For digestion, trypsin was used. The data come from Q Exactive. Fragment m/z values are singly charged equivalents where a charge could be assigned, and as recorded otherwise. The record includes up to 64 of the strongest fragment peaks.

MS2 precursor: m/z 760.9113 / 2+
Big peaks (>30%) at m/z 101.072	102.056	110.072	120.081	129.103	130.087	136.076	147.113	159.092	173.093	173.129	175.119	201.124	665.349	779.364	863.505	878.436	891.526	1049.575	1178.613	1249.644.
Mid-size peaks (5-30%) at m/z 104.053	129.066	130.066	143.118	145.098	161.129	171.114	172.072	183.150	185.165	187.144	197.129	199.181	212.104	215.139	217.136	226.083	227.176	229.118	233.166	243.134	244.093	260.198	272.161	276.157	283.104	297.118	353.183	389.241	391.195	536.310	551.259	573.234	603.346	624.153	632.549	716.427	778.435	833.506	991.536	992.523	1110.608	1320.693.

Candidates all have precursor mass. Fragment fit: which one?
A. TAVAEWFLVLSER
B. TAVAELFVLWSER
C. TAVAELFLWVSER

A - TAVAEWFLVLSER. b and y ions matched to peaks: 10 for A, 7 for B and 7 for C.

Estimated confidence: very strong
Fragment matches:
| m/z | ion |
|---|---|
| 102.056 | E immonium |
| 120.081 | F immonium |
| 145.098 | a2 |
| 159.092 | W immonium |
| 173.093 | b2 |
| 175.119 | y1 |
| 272.161 | b3 |
| 391.195 | y3 |
| 603.346 | y5 |
| 716.427 | y6 |
| 863.505 | y7 |
| 1049.575 | y8 |
| 1178.613 | y9 |
| 1249.644 | y10 |